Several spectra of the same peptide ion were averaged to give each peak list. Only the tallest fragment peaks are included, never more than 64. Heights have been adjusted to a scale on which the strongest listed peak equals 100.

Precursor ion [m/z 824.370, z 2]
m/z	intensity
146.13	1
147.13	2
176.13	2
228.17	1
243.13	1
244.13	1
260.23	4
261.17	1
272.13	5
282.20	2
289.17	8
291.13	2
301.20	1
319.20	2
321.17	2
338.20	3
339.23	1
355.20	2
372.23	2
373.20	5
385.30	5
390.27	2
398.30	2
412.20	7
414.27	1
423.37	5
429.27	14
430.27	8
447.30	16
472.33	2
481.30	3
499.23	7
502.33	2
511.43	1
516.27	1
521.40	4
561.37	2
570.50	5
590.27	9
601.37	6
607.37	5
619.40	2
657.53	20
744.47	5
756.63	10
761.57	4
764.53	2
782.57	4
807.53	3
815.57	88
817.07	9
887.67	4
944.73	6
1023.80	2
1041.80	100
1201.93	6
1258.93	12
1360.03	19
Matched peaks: y2 at 260.23 | y3 at 423.37 | y4 at 570.50 | y5 at 657.53 | y6 at 756.63 | y7 at 887.67 | y8 at 944.73 | y9 at 1041.80 | y9^2+ at 521.40 | y10 at 1201.93 | y11 at 1258.93 | y12 at 1360.03 | b2 at 289.17 | b3 at 390.27 | b4 at 447.30 | b5 at 607.37 | b7 at 761.57 | b2-NH3 at 272.13 | b3-H2O at 372.23 | b3-NH3 at 373.20 | b4-H2O at 429.27 | b5-NH3 at 590.27 | b7-NH3 at 744.47 | parent-H2O^2+ at 815.57
Best candidate: QC(+57.02)TGC(+57.02)PGMVSFYIK
Confidence: 0.99
Modified residues: carbamidomethylation on C2 and carbamidomethylation on C5; Calculated monoisotopic mass: 1646.7255 Da; Matched intensity: 79%; Protein match: Cystathionine gamma-lyase (Cth, P18757); Location: 305-318; Protein's organism: Rattus norvegicus; Order not fixed by the main ion series: Q1-C2, I13-K14

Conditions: Sample from Rattus norvegicus. Tandem mass spectra were obtained by CID. Low-resolution MS/MS; allow 0.5 m/z on fragment masses.